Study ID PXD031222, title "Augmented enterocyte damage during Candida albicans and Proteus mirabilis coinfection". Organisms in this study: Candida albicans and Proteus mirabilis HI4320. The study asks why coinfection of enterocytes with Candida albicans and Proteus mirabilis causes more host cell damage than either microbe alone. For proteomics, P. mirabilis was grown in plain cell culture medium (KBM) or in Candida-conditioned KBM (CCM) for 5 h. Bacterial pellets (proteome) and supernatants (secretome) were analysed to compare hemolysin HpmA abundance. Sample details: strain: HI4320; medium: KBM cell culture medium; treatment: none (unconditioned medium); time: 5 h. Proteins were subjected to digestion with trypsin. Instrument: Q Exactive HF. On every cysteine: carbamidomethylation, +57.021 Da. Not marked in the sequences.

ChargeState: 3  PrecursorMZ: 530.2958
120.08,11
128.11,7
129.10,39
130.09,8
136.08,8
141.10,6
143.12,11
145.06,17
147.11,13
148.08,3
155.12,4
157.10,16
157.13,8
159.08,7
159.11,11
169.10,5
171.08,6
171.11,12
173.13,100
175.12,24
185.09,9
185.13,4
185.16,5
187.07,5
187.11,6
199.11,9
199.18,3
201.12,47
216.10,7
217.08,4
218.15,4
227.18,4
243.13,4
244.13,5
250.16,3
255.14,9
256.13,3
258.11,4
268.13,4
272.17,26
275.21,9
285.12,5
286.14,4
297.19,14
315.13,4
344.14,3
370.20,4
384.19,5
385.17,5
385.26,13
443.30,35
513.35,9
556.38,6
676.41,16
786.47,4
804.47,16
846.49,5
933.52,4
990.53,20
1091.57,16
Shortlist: {"SLISPTGEQYKLPR": "high, 99%"}
Matched intensity: 58%
Backbone bonds with an ion: 10 of 13
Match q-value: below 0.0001
Fragment annotation: 136.08 is immonium Y; 157.10 is internal SP-CO; 159.08 is internal TG; 171.11 is internal PT-CO; 173.13 is a2; 175.12 is y1; 185.09 is internal SP; 187.07 is internal GE; 199.11 is internal PT; 199.18 is internal LI-CO; 201.12 is b2; 227.18 is internal LI; 255.14 is y2-NH3; 256.13 is internal PTG; 258.11 is internal EQ; 272.17 is y2; 286.14 is internal SPT; 315.13 is internal GEQ; 385.17 is internal PTGE; 385.26 is y3; 513.35 is y4; 676.41 is y5; 804.47 is y6; 933.52 is y7; 990.53 is y8; 1091.57 is y9